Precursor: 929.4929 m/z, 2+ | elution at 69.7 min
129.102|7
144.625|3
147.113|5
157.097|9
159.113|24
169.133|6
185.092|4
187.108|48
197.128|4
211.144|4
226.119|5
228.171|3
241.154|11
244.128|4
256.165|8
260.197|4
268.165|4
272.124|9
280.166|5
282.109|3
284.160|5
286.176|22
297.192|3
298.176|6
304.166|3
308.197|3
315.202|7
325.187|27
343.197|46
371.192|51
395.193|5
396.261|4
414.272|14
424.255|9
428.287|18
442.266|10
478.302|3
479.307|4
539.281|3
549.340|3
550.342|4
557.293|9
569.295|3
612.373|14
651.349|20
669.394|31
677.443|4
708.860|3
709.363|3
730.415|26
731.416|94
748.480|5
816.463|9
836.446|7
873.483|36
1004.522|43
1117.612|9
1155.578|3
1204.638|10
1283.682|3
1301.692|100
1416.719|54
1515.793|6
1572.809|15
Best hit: SVVGVDPSIMGFGPSPAIK, almost certain, 99%
Modified residues: none
Theoretical neutral mass: 1856.9706 Da
Bond coverage: 15 of 18
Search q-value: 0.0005
Precursor neutral mass: 1856.971 Da
Peptide ends: one end was not made by the enzyme
Order not fixed by the main ion series: S1-V2, P14-S15, P16-A17
Assignments: y1-H2O (129.102), y1 (147.113), int VG (157.097), a2 (159.113), int PS (185.092), b2 (187.108), int VVG (256.165), y2 (260.197), b3-H2O (268.165), int GVD (272.124), int PSI-H2O (280.166), b3 (286.176), int PSI (298.176), a4 (315.202), b4-H2O (325.187), b4 (343.197), int VGVD (371.192), a5 (414.272), b5-H2O (424.255), y4 (428.287), b5 (442.266), b6-H2O (539.281), b6 (557.293), y6 (612.373), y13++ (651.349), y7 (669.394), y14++ (708.860), y14++ iso1 (709.363), y8 (816.463), y17++ (836.446), y9 (873.483), y10 (1004.522), y11 (1117.612), y12 (1204.638), y13-H2O (1283.682), y13 (1301.692), y14 (1416.719), y15 (1515.793), y16 (1572.809)

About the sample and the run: In terms of species, the sample is from Psylliodes chrysocephalus. Sample conditions: material: whole body, adult females (pool of 4). The enzyme used for digestion was trypsin. The instrument in this experiment was Q Exactive; ions were fragmented by HCD.